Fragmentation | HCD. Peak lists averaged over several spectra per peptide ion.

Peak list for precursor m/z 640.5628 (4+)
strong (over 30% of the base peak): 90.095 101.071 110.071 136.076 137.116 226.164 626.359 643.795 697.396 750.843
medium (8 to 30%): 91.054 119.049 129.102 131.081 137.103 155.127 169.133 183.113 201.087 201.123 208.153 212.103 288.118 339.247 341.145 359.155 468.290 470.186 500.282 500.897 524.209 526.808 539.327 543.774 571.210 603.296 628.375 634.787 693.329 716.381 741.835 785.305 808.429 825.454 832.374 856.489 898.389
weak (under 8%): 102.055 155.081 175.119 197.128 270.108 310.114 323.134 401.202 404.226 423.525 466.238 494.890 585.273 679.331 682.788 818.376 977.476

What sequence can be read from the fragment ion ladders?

Precursor (4+) at m/z 640.5628: neutral mass 2558.222 Da.

Series: y; read from: C-terminus; start: water plus a proton (19.018):
y1 155.127: +136.109 = K(+8.01)
y2 226.164: +71.037 = A
y3 339.247: +113.083 = L/I
y4 468.290: +129.043 = E
y5 539.327: +71.037 = A
y6 626.359: +87.032 = S
y7 697.396: +71.037 = A
y8 825.454: +128.058 = Q
Last y -> MH+ (whole peptide): 1733.78 = a stretch that the mass alone does not identify

Reading from the N-terminal end, the b series starts at a proton (1.007):
b ion 208.153: +207.146 = a stretch that the mass alone does not identify
b ion 466.238: +258.085 = a mass that would fit E + E
b ion 603.296: +137.058 = H
b ion 716.381: +113.085 = L/I
b ion 977.476: +261.095 = a gap that may be F + N, or M(+15.99) + N (this step gives no order)

Across the two ladders, b 977.476 to the complement of y 825.454: 757.31 = a stretch that the mass alone does not identify

Reading, N- to C-terminus: {207.146}{258.085}HL{261.095}{757.31}QASAELAK[+8.0142] (unresolved stretches are given as masses). I and L are not distinguished.

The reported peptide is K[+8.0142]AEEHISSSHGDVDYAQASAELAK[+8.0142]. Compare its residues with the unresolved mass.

207.146 Da is K[+8.0142]A, whose residues add up to 207.146.
258.085 Da is EE, whose residues add up to 258.085.
261.095 Da is SSS, whose residues add up to 261.096.
757.31 Da is HGDVDYA, whose residues add up to 757.303.
The whole peptide comes to 2558.222 Da, against 2558.222 measured.

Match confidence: high, 99%
What each peak is: 136.076: imm. Y | 110.071: imm. H | 750.843: b14(2+) | 137.116: y1-H2O | 697.396: y7 | 626.359: y6 | 643.795: b12(2+) | 101.071: imm. Q | 226.164: y2 | 155.127: y1 | 603.296: b5 | 339.247: y3 | 288.118: int(SAE) | 808.429: y8-NH3 | 201.087: int(AE) | 539.327: y5 | 741.835: b14-H2O(2+) | 716.381: b6 | 359.155: int(ASAE) | 468.290: y4 | 832.374: b15(2+) | 500.897: b14(3+) | 201.123: int(IS) | 208.153: b2 | 825.454: y8 | 183.113: int(IS-H2O) | 634.787: b12-H2O(2+) | 693.329: b13(2+) | 270.108: int(SAE-H2O) | 102.055: imm. E | 404.226: y8-H2O(2+) | 401.202: int(SAEL) | 310.114: int(HGD) | 466.238: b4 | 977.476: b9